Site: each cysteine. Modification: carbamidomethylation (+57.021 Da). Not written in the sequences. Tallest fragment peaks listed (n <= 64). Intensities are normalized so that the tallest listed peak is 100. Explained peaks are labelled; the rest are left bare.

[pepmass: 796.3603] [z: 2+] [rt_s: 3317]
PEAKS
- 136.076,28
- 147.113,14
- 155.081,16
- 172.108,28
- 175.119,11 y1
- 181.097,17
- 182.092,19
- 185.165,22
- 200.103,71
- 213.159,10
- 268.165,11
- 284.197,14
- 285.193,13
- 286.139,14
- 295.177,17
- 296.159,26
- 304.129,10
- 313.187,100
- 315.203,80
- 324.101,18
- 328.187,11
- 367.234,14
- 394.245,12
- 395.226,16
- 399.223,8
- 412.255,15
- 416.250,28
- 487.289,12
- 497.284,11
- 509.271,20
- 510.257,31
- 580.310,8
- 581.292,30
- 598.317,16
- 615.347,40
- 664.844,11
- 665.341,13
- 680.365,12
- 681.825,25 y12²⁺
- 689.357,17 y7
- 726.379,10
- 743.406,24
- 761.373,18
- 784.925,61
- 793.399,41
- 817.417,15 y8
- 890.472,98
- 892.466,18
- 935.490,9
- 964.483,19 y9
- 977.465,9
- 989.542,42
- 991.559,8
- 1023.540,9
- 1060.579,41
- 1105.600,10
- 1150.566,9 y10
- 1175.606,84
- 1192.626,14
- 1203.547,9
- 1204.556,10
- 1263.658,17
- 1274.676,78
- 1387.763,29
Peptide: DNPDWFQGTADAVR
Assignment confidence: good, 90%
Elemental formula: C69H98N20O24; Theoretical neutral mass: 1590.7063 Da; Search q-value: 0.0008; From protein: Glucose-1-phosphate adenylyltransferase (glgC, P52415); Neutral mass: 1590.706 Da; Order taken from the database: D1-N2, P3-D4, G8-V13

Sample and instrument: Sample origin: Synechocystis sp. PCC 6803 substr. GT-S. Experimental condition: treatment: BS3 chemical cross-linking. Digestion protease: trypsin. These spectra were measured on Q Exactive HF.